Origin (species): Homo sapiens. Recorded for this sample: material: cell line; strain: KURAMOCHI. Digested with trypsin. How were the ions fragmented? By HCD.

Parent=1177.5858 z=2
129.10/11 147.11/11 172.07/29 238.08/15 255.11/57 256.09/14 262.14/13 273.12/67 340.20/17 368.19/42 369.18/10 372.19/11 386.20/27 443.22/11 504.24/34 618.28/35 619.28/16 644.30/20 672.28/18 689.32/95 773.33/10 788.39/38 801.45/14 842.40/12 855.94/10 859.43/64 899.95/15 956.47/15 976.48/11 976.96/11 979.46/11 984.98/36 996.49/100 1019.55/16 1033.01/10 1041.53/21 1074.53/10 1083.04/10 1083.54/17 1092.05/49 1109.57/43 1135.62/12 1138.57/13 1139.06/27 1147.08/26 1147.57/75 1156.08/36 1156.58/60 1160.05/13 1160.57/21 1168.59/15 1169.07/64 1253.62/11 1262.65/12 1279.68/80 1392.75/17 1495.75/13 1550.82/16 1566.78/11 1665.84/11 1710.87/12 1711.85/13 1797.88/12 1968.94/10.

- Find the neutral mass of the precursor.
  The value is 2353.157 Da, the product of (m/z − 1.00728) and 2.

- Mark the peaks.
  147.11 -> y1 +K, 262.14 -> y2 +D, 504.24 -> y4 +NQ, 618.28 -> y5 +N, 689.32 -> y6 +A, 788.39 -> y7 +V, 859.43 -> y8 +A, 996.49 -> y9 +H, 1109.57 -> y10 +I, 1279.68 -> y12 +GL, 1392.75 -> y13 +I, 1550.82 -> y15 +GT, 1710.87 -> y16 +C[+57.0215], 855.94 -> y16++, 1797.88 -> y17 +S, 956.47 -> y18++ +N, 1968.94 -> y19 +G, 984.98 -> y19++, 1041.53 -> y20++ +I, 1092.05 -> y21++ +T, 172.07 -> b1 +[+43.0058]-Q, 273.12 -> b2 +T, 386.20 -> b3 +I, 443.22 -> b4 +G, 644.30 -> b6 +NS, 1566.78 -> b15, 1665.84 -> b16 +V, 129.10 -> y1-H2O, 372.19 -> y3-H2O, 842.40 -> y8-NH3, 979.46 -> y9-NH3, 1262.65 -> y12-NH3, 1033.01 -> y20-NH3++, 1083.04 -> y21-H2O++, 1083.54 -> y21-NH3++, 255.11 -> b2-H2O, 256.09 -> b2-NH3, 368.19 -> b3-H2O, 1169.07 -> precursor-NH3++

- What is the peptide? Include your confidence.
  1. [+43.0058]-QTIGNSC[+57.0215]GTIGLIHAVANNQDK (prob. 99%)

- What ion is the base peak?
  The peak at m/z 996.49 is y9: the last 9 residues (HAVANNQDK), charge 1+.